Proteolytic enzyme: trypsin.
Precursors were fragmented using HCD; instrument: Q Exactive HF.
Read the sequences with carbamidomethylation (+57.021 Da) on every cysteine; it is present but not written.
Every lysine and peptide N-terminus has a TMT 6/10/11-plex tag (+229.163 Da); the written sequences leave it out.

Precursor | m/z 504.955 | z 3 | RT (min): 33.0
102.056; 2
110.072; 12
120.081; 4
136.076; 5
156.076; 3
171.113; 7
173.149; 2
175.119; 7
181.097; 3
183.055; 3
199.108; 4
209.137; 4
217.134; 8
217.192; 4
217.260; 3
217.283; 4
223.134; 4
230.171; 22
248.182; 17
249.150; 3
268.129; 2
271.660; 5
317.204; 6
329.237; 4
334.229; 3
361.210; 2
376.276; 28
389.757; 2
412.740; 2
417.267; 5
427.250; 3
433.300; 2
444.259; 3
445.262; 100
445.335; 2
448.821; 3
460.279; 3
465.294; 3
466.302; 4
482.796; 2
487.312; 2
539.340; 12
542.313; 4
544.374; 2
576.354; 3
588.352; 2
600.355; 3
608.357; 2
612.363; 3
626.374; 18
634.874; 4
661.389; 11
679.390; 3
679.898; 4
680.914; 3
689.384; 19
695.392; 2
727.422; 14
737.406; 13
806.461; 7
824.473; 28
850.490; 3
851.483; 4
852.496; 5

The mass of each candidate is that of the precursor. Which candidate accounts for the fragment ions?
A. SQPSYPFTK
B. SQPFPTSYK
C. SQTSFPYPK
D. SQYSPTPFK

B, namely SQPFPTSYK.

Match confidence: 99%
Interpreted peaks: 120.081 = imm(F); 136.076 = imm(Y); 171.113 = internal PT-CO; 181.097 = internal PT-H2O; 199.108 = internal PT; 230.171 = tag ion; 317.204 = b1; 376.276 = y1; 412.740 = y5++; 417.267 = a2; 427.250 = b2-H2O; 445.262 = b2; 539.340 = y2; 542.313 = b3; 608.357 = y3-H2O; 626.374 = y3; 661.389 = a4; 689.384 = b4; 727.422 = y4; 806.461 = y5-H2O; 824.473 = y5